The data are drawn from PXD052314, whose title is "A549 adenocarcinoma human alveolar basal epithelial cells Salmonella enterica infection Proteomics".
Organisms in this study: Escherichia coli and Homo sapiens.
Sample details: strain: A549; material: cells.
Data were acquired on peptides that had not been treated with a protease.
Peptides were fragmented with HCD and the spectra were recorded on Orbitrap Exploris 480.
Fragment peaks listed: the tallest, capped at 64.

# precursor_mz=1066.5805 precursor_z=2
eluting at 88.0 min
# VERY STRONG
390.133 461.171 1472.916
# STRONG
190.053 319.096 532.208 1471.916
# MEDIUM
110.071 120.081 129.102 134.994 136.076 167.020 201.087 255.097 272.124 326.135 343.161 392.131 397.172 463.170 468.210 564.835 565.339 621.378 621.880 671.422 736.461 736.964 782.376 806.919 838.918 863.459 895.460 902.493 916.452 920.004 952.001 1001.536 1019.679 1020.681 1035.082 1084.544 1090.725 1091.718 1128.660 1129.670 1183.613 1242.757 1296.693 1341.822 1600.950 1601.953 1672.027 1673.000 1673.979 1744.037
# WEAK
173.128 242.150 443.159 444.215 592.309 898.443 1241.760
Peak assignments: 110.071 imm(H), 190.053 b1, 242.150 int. LAG, 255.097 b2-CH4SO, 272.124 int. EAA, 319.096 b2, 326.135 b3-CH4SO, 343.161 int. EAAA, 390.133 b3, 397.172 b4-CH4SO, 443.159 b4-H2O, 461.171 b4, 468.210 b5-CH4SO, 532.208 b5, 736.461 y14^2, 1019.679 y9, 1020.681 y9+i, 1471.916 y14, 1600.950 y15
ID: (+42.01)-M(+15.99)EAAAEPGNLAGVRHIILVL, 90%
Share of listed intensity explained: 46%
Backbone bonds with an ion: 7 of 19
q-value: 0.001
Protein's organism: Homo sapiens
Order not shown by the fragments: P7-A11, G12-L20